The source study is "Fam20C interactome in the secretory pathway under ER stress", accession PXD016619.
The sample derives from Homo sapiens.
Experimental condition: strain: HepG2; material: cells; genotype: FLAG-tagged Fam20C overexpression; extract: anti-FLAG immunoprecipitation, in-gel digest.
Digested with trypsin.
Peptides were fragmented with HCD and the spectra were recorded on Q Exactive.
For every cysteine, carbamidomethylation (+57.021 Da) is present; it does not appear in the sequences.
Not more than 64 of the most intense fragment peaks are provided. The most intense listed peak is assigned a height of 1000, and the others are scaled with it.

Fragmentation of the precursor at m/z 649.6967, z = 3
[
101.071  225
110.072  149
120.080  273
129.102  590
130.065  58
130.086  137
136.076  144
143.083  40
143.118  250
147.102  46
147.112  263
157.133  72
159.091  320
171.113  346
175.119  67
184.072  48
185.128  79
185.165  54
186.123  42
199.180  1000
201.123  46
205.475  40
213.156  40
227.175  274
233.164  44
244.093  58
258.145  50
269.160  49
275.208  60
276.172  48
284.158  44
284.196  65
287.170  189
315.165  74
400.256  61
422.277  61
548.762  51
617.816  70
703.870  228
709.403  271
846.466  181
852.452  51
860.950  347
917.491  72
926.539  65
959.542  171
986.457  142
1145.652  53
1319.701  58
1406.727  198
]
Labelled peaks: 147.112: y1, 275.208: y2, 422.277: y3, 709.403: y6, 846.466: y7, 959.542: y8, 1145.652: y10, 1319.701: y12, 1406.727: y13, 703.870: y13^2, 860.950: y17^2, 917.491: y18^2, 227.175: b2, 284.196: b3, 129.102: y1-H2O, 130.086: y1-NH3, 852.452: y17-NH3^2, 199.180: a2, 143.118: internal LG-CO, 171.113: internal LG, 185.165: internal VL-CO, 201.123: internal IS, 213.156: internal VL, 258.145: internal LGS, 315.165: internal LGSG, 110.072: Imm-H, 120.080: Imm-F
Sequence: ILGSGISSSSVLHGMVFKK, 99%
PTMs: none
Theoretical neutral mass: 1946.0659 Da
Precursor error: +1.2 ppm
Share of listed intensity explained: 73%
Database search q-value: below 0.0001
From protein: T-complex protein 1 subunit theta (CCT8, P50990)
Residues: 207-225
Neutral mass: 1946.068 Da
Stretches of unproven order: S4-I6, S10-V11, G14-V16